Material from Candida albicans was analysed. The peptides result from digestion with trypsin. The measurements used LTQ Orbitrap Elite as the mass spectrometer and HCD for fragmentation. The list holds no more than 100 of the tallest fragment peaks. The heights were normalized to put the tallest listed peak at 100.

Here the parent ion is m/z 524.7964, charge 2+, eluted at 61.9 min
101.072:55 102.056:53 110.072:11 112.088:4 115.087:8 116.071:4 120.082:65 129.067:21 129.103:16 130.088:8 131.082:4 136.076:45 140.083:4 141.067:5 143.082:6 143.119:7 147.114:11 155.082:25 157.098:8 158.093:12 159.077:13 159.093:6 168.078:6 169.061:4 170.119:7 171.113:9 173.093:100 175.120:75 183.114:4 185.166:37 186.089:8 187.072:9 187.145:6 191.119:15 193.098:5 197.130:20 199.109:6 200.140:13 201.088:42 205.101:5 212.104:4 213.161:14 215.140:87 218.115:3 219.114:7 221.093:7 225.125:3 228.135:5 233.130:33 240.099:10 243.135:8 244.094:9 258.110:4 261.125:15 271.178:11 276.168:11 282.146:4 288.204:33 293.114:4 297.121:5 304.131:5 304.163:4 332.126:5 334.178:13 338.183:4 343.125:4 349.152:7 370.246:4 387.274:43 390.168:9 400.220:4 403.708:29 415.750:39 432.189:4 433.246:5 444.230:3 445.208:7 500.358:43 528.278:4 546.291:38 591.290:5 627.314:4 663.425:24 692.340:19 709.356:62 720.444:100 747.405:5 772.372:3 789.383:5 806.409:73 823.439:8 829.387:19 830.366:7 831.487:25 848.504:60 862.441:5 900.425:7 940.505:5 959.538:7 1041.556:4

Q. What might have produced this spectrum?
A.
1. AEQGYLVIR | near certain, 99%

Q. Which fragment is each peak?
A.
- 101.072: immonium Q
- 102.056: immonium E
- 112.088: immonium R-NH3
- 136.076: immonium Y
- 158.093: y1-NH3
- 173.093: a2
- 175.120: y1
- 201.088: b2
- 271.178: y2-NH3
- 288.204: y2
- 334.178: int. GYL
- 349.152: int. QGY
- 370.246: y3-NH3
- 387.274: y3
- 433.246: int. GYLV
- 500.358: y4
- 663.425: y5
- 720.444: y6
- 848.504: y7
- 959.538: y8-H2O